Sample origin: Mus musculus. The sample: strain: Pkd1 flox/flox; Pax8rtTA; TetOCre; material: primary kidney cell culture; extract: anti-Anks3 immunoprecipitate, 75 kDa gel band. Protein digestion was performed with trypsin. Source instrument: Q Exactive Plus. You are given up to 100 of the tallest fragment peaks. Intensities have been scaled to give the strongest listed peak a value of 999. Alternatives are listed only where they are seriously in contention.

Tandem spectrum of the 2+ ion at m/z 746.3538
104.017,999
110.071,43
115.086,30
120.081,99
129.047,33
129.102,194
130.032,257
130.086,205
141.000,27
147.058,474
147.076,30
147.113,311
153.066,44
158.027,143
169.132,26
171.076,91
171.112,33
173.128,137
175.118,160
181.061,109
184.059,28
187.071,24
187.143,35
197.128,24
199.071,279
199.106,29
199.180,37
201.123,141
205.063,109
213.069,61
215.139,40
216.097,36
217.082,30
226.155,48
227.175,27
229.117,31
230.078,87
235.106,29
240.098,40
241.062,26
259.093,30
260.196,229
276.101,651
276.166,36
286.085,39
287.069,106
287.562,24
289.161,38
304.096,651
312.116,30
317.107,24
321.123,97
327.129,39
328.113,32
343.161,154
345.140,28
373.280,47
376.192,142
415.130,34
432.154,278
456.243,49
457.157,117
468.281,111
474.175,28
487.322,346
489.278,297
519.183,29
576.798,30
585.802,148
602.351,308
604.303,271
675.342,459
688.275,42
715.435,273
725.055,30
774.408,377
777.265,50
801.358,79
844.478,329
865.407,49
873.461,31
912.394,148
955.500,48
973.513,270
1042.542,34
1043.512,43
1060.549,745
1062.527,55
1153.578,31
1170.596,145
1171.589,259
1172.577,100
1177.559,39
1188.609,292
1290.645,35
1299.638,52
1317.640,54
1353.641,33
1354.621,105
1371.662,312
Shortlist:
#1 C[Propionamide]EQSEELDNLIK, high, 90%
Molecular formula: C61H102N16O25S
Calculated mass: 1490.6923 Da
Share of listed intensity explained: 55%
Cleavages seen: 11 of 11
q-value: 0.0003
Source protein: Sciellin (Scel, Q9EQG3)
Location: 455-466
Organism: Mus musculus
Residues the ladder does not order: none
Ions assigned: 129.10 y1-H2O, 130.09 y1-NH3, 147.06 a1, 147.11 y1, 199.07 SE-H2O internal, 199.18 LI-CO internal, 201.12 LD-CO internal, 216.10 QS internal, 217.08 SE internal, 227.18 LI internal, 229.12 LD internal, 230.08 DN internal, 259.09 EE internal, 260.20 y2, 276.10 a2, 286.09 b2-H2O, 304.10 b2, 327.13 EQS-H2O internal, 343.16 LDN internal, 345.14 EQS internal, 373.28 y3, 415.13 b3-NH3, 432.15 b3, 456.24 LDNL internal, 487.32 y4, 519.18 b4, 585.80 y10-H2O 2+, 602.35 y5, 715.44 y6, 777.27 b6, 844.48 y7, 955.50 y8-H2O, 973.51 y8, 1042.54 y9-H2O, 1043.51 y9-NH3, 1060.55 y9, 1170.60 y10-H2O, 1171.59 y10-NH3, 1188.61 y10, 1299.64 y11-H2O, 1317.64 y11